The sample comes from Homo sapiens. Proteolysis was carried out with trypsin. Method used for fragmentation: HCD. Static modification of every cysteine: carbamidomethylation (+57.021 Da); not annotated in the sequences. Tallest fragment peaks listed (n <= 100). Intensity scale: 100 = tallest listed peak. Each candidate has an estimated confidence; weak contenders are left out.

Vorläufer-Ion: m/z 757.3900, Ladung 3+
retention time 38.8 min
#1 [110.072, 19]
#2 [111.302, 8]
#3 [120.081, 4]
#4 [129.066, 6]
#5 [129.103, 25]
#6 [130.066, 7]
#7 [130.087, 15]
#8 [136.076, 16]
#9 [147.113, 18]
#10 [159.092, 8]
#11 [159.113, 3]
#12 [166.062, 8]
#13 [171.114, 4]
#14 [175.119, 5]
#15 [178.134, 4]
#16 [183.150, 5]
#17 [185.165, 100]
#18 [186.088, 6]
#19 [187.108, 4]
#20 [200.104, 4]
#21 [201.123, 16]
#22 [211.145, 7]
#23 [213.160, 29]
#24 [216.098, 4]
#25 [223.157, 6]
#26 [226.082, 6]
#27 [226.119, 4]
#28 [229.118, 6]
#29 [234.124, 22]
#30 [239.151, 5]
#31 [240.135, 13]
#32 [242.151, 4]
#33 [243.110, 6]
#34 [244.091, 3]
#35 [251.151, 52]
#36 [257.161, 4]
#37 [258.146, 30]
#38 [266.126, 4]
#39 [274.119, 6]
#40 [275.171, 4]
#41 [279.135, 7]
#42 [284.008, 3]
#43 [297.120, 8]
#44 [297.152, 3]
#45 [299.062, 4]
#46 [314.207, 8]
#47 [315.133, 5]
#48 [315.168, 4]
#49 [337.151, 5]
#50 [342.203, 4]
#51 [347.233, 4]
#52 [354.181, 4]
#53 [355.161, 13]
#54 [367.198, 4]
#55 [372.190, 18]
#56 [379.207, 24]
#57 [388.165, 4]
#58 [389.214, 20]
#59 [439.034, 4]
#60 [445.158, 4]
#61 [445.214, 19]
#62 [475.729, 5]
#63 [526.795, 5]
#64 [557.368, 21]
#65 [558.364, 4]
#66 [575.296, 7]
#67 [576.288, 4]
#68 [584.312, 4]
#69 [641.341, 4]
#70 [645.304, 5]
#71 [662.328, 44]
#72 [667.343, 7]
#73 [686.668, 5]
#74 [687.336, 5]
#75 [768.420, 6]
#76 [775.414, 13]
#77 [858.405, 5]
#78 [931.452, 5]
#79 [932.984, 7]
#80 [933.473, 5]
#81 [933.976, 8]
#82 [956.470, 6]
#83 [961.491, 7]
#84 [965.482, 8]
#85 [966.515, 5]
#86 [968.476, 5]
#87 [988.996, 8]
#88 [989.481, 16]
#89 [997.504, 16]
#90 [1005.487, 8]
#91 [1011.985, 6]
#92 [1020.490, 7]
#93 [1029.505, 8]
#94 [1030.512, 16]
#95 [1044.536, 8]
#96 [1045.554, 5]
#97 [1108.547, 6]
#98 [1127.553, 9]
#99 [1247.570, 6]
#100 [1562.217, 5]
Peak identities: 147.11 [y(1)] | 275.17 [y(2)] | 389.21 [y(3)] | 575.30 [y(4)] | 662.33 [y(5)] | 775.41 [y(6)] | 961.49 [y(7)] | 687.34 [y(10)++] | 1029.51 [y(16)++] | 686.67 [y(16)+++] | 213.16 [b(2)] | 342.20 [b(3)] | 129.10 [y(1)-H2O] | 130.09 [y(1)-NH3] | 257.16 [y(2)-H2O] | 258.15 [y(2)-NH3] | 372.19 [y(3)-NH3] | 645.30 [y(5)-NH3] | 379.21 [y(6)-H2O++] | 1044.54 [y(8)-CH4SO] | 956.47 [y(15)-NH3++] | 997.50 [y(16)-CH4SO++] | 1020.49 [y(16)-H2O++] | 989.48 [b(16)-H2O++] | 185.17 [a(2)] | 314.21 [a(3)] | 186.09 [int GQ] | 201.12 [int LS] | 223.16 [int LH-CO] | 229.12 [int VE] | 243.11 [int NQ] | 251.15 [int LH] | 266.13 [int HQ] | 274.12 [int SW] | 297.12 [int EGQ-H2O] | 315.13 [int EGQ] | 388.17 [int SWN] | 110.07 [immonium H] | 159.09 [immonium W]
Call: LVEGQEKLHQM(ox)WLSWNQK
Match probability: 0.90
Formula: C102H156N28O29S
Mass error: +7.4 ppm
From protein: Perilipin-3 (PLIN3, O60664)
Residues: 290-307
Organism: Homo sapiens
Measured neutral mass: 2269.148 Da
Order not shown by the fragments: L1-V2, G4-L8, H9-M11